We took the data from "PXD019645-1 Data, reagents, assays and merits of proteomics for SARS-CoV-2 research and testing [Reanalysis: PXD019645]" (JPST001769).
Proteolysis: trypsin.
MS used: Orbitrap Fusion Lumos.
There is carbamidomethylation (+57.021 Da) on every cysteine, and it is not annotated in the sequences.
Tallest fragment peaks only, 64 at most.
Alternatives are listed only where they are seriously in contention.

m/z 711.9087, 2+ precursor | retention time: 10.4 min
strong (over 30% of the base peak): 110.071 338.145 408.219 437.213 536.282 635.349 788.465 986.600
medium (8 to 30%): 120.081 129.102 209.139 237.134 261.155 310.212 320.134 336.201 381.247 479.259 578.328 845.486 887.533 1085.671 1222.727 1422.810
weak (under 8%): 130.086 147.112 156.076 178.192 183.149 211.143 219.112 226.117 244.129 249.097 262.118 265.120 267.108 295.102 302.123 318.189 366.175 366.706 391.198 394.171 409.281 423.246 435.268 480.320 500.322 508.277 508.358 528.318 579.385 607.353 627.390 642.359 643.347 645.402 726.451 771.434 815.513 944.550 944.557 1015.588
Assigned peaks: [(338.15, "b3"), (788.47, "y7"), (986.60, "y9"), (437.21, "b4"), (536.28, "b5"), (110.07, "Imm-H"), (408.22, "y3"), (635.35, "b6"), (887.53, "y8"), (479.26, "y4"), (261.16, "y2"), (1085.67, "y10"), (320.13, "b3-H2O"), (209.14, "int(HV-CO)"), (237.13, "int(HV)"), (129.10, "y1-H2O"), (845.49, "b8"), (1222.73, "y11"), (310.21, "int(VPI)"), (381.25, "int(PIVA)"), (578.33, "y5"), (120.08, "Imm-F"), (336.20, "int(HVV)"), (1422.81, "precursor"), (147.11, "y1"), (366.71, "b7^2+"), (211.14, "int(PI)"), (244.13, "y2-NH3"), (267.11, "int(EH)"), (435.27, "int(HVVV)"), (528.32, "int(PIVAF)"), (944.56, "b9"), (183.15, "int(PI-CO)"), (771.43, "y7-NH3"), (409.28, "int(VVPI)"), (1015.59, "b10"), (130.09, "y1-NH3"), (366.18, "int(EHV)"), (262.12, "int(FN)"), (423.25, "b8^2+"), (391.20, "y3-NH3"), (642.36, "int(PIVAFN)"), (249.10, "int(EH-H2O)"), (607.35, "a6"), (219.11, "int(AF)")]
Likeliest peptide: AEHVVVPIVAFNK
Match confidence: 99%
Mods: none
Monoisotopic mass: 1421.8031 Da
Intensity explained: 92%
Backbone bonds with an ion: 11 of 12
Precursor neutral mass: 1421.803 Da
Stretches of unproven order: A1-E2